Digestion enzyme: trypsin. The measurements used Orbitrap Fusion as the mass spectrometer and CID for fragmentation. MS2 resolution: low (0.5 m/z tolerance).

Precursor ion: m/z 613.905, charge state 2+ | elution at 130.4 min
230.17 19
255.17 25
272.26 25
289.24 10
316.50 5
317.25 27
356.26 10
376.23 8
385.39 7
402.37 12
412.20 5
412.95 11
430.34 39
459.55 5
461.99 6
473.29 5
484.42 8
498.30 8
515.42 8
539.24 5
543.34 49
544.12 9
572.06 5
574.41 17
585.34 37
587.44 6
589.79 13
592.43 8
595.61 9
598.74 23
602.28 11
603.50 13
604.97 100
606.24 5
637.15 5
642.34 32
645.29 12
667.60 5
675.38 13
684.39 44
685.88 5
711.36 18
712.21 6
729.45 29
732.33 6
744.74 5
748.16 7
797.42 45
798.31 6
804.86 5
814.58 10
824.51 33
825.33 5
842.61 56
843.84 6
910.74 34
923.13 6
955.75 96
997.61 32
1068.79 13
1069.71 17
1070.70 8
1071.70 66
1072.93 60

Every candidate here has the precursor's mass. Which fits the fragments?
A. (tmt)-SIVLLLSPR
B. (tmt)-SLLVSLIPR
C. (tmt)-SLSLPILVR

B
b and y ions with a match: 8 for A, 14 for B and 4 for C.

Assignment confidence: 99%
Explained peaks:
* 255.17 = y2-NH3
* 272.26 = y2
* 289.24 = a1
* 317.25 = b1
* 385.39 = y3
* 402.37 = a2
* 412.20 = b2-H2O
* 430.34 = b2
* 498.30 = y4
* 515.42 = a3
* 543.34 = b3
* 585.34 = y5
* 604.97 = precursor-H2O++
* 642.34 = b4
* 684.39 = y6
* 711.36 = b5-H2O
* 712.21 = b5-H2O isotope
* 729.45 = b5
* 797.42 = y7
* 798.31 = y7 isotope
* 814.58 = a6
* 824.51 = b6-H2O
* 825.33 = b6-H2O isotope
* 842.61 = b6
* 910.74 = y8
* 955.75 = b7